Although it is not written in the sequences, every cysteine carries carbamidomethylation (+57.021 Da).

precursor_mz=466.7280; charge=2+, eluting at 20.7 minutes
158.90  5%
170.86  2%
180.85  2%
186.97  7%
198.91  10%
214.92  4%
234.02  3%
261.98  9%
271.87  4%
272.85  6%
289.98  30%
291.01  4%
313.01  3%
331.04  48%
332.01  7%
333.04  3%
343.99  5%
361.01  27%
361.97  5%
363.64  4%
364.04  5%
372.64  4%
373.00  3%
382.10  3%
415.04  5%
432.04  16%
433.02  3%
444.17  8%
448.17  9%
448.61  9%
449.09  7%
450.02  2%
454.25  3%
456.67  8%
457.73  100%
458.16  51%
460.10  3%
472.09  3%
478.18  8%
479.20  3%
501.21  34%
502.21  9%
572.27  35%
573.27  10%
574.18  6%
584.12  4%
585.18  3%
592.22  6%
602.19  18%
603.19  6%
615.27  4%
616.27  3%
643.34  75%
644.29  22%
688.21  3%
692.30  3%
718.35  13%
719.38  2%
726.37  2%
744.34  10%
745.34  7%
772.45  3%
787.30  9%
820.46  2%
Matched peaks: 234.02 is y2 | 331.04 is y3 | 444.17 is y4 | 501.21 is y5 | 572.27 is y6 | 643.34 is y7 | 289.98 is b2 | 361.01 is b3 | 432.04 is b4 | 602.19 is b6 | 584.12 is b6-H2O | 261.98 is a2 | 457.73 is p-H2O^2 | 361.97 is b3 isotope | 433.02 is b4 isotope | 502.21 is y5 isotope | 573.27 is y6 isotope | 603.19 is b6 isotope | 644.29 is y7 isotope
Likeliest peptide: CEAAGLPSK (confidence 0.99)
Chemical formula: C38H65N11O14S; Theoretical neutral mass: 931.4433 Da; Mass error: -2.0 ppm; Backbone bonds with an ion: 6 of 8; Order not fixed by the main ion series: C1-E2, S8-K9

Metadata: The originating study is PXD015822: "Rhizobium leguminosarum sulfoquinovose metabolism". Material from Rhizobium cf. leguminosarum was analysed. Recorded for this sample: material: whole cell lysate; treatment: sulfoquinovose. The peptides come from proteins digested with trypsin. Acquisition details: instrument LTQ Orbitrap Elite, fragmentation CID. MS2 resolution: low (0.5 m/z tolerance).